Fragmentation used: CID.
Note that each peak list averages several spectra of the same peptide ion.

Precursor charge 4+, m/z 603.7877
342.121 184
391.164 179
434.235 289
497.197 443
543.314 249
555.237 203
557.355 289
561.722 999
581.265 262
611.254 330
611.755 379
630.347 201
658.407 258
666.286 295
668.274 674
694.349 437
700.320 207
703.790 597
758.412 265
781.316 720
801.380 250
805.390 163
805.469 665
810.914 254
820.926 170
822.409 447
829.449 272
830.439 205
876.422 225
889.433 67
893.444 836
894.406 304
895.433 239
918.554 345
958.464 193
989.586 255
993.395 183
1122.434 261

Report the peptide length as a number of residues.
Residue count: 20.

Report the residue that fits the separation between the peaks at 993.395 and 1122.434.
The step is 129.039; glutamate (E) has residue mass 129.043 and matches it.

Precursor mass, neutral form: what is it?
The neutral mass is 2411.122 Da, from (m/z − 1.00728) × 4.

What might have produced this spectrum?
  YHHEVDPDEVNALAQLM[Oxidation]TWK | probable, 95%

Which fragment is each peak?
434.235 is y3 | 581.265 is y4 | 694.349 is y5 | 822.409 is y6 | 893.444 is y7 | 666.286 is b5 | 781.316 is b6 | 391.164 is b6++ | 993.395 is b8 | 497.197 is b8++ | 1122.434 is b9 | 561.722 is b9++ | 611.254 is b10++ | 668.274 is b11++ | 703.790 is b12++ | 630.347 is y5-CH4SO | 758.412 is y6-CH4SO | 805.390 is y6-NH3 | 829.449 is y7-CH4SO | 876.422 is y7-NH3 | 342.121 is int(PDE) | 555.237 is int(PDEVN) | 611.755 is b10++ iso1 | 830.439 is y7-CH4SO iso1